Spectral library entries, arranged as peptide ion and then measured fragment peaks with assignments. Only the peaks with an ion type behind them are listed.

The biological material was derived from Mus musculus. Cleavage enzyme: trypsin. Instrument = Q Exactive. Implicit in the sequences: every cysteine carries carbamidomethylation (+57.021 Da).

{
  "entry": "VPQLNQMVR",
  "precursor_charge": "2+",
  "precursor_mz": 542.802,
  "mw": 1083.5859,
  "productMz": [84.045, 86.097, 87.056, 101.072, 112.087, 158.092, 169.134, 175.119, 197.129, 274.188, 325.187, 339.204, 405.228, 484.754, 493.267, 533.286, 647.329, 760.413, 871.443, 888.472, 985.523],
  "i": [20, 99, 4, 41, 5, 8, 23, 60, 23, 9, 4, 13, 10, 32, 100, 12, 50, 85, 14, 51, 13],
  "ann": ["immonium Q-NH3", "immonium L/I", "immonium N", "immonium Q", "immonium R-NH3", "y_1-NH3", "a_2", "y_1", "b_2", "y_2", "b_3", "internal-PQL", "y_3", "y_8-NH3^2+", "y_8^2+", "y_4", "y_5", "y_6", "y_7-NH3", "y_7", "y_8"]
}
Confidence: confident, 99%